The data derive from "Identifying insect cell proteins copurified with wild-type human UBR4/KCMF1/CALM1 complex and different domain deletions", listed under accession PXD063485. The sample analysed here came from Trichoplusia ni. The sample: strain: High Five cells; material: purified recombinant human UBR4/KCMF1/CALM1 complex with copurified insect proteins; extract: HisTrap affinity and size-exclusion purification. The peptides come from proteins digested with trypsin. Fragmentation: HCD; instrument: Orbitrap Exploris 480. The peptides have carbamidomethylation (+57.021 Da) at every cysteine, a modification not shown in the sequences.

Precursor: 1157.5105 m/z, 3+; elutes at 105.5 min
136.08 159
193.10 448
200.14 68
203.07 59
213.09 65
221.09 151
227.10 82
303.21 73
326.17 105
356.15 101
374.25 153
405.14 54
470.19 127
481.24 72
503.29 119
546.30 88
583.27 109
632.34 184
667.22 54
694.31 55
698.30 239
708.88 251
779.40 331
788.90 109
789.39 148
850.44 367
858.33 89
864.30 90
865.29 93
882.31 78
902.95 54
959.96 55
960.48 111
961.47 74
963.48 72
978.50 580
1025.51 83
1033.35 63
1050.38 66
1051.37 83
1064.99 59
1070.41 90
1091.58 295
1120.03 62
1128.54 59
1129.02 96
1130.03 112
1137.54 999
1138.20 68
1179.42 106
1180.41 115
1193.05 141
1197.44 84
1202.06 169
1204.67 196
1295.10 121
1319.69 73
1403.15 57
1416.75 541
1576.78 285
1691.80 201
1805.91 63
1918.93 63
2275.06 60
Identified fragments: 136.08 immonium Y; 193.10 a(2); 203.07 internal-SD; 213.09 internal-PD; 221.09 b(2); 227.10 internal-EP; 303.21 y(2); 326.17 internal-PDL; 356.15 internal-EPE; 374.25 y(3); 405.14 b(4)-H2O; 470.19 internal-PEEN; 481.24 y(8)-NH3++; 503.29 y(4); 546.30 y(9)++; 583.27 internal-PEENL; 632.34 y(5); 667.22 b(6); 698.30 internal-PEENLD; 708.88 y(12)++; 779.40 y(6); 788.90 y(13)++; 789.39 y(13)++ isotope; 850.44 y(7); 864.30 b(8)-H2O; 865.29 b(8)-NH3; 882.31 b(8); 902.95 y(15)++; 959.96 y(16)++; 960.48 y(8)-H2O; 961.47 y(8)-NH3; 978.50 y(8); 1050.38 b(9)-H2O; 1091.58 y(9); 1128.54 y(19)-H2O++; 1129.02 y(19)-NH3++; 1137.54 y(19)++; 1179.42 b(10)-H2O; 1180.41 b(10)-NH3; 1193.05 y(20)-H2O++; 1197.44 b(10); 1202.06 y(20)++; 1204.67 y(10); 1295.10 y(21)++; 1319.69 y(11); 1416.75 y(12); 1576.78 y(13); 1691.80 y(14); 1918.93 y(16)
Best match: GYSDEDNTWEPEENLDCPDLIQAFEEARK (0.90)
Modified residues: only the fixed ones; Calculated mass: 3469.4892 Da; Precursor error: +5.9 ppm; From protein: Heterochromatin protein 1 (LOC113503218, A0A7E5WJE2); Position in protein: 45-73; Organism: Trichoplusia ni; Neutral mass: 3469.510 Da; Stretches of unproven order: G1-Y2, S3-D6, N7-T8, P11-E13, R28-K29